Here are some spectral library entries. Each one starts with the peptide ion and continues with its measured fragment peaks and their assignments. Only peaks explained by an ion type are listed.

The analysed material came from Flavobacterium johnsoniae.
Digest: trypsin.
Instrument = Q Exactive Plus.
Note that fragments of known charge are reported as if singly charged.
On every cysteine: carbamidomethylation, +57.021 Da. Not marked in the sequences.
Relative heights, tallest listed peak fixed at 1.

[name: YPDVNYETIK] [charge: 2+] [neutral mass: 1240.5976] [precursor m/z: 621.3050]
#ProductMz, Int., Ion
86.097, 1.000, immonium L/I
129.102, 0.597, y1-H2O
130.086, 0.164, y1-NH3
136.075, 0.940, immonium Y
147.112, 0.308, y1
187.144, 0.591, TI-CO internal
213.086, 0.261, PD internal
215.138, 0.169, TI internal
233.128, 0.142, a2
260.196, 0.091, y2
653.349, 0.069, y5
767.385, 0.129, y6
866.450, 0.144, y7
964.461, 0.074, y8-NH3
981.487, 0.394, y8
1078.538, 0.570, y9
$$$$
Match confidence: confident

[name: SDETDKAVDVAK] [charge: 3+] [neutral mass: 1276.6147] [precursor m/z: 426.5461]
#ProductMz, Int., Ion
102.055, 0.098, immonium E
129.102, 1.000, y1-H2O
130.086, 0.422, y1-NH3
147.113, 0.769, y1
175.071, 0.394, a2
203.066, 0.442, b2
218.149, 0.288, y2
317.218, 0.261, y3
432.243, 0.170, y4
473.762, 0.167, y9++
531.313, 0.059, y5
595.796, 0.222, y11++
602.347, 0.352, y6
1057.550, 0.313, y10-H2O
$$$$
Match confidence: confident

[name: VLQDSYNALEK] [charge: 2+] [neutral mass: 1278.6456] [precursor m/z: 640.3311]
#ProductMz, Int., Ion
101.071, 0.280, immonium Q
102.054, 0.034, immonium E
129.102, 0.066, y1-H2O
136.076, 0.082, immonium Y
147.113, 0.108, y1
185.165, 1.000, a2
213.159, 0.352, b2
242.149, 0.124, LQ internal
244.092, 0.094, QD internal
258.145, 0.109, y2-H2O
276.154, 0.117, y2
341.220, 0.042, b3
389.236, 0.054, y3
460.277, 0.096, y4
574.318, 0.209, y5
590.792, 0.043, y10++
737.379, 0.144, y6
824.415, 0.205, y7
939.440, 0.809, y8
1049.489, 0.608, y9-H2O
1067.501, 0.300, y9
$$$$
Match confidence: confident

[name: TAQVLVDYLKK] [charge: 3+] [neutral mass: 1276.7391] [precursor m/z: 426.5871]
#ProductMz, Int., Ion
101.071, 0.386, immonium Q
129.102, 1.000, y1-H2O
130.086, 0.167, y1-NH3
136.075, 0.473, immonium Y
145.097, 0.583, a2
147.112, 0.263, y1
173.092, 0.150, b2
275.208, 0.130, y2
283.143, 0.038, b3-H2O
301.150, 0.135, b3
328.186, 0.033, LVD internal
333.693, 0.024, y5++
378.168, 0.044, VDY internal
388.289, 0.052, y3
400.219, 0.061, b4
551.355, 0.147, y4
666.379, 0.311, y5
765.447, 0.239, y6
878.530, 0.190, y7
977.609, 0.058, y8
1087.641, 0.182, y9-H2O
$$$$
Match confidence: confident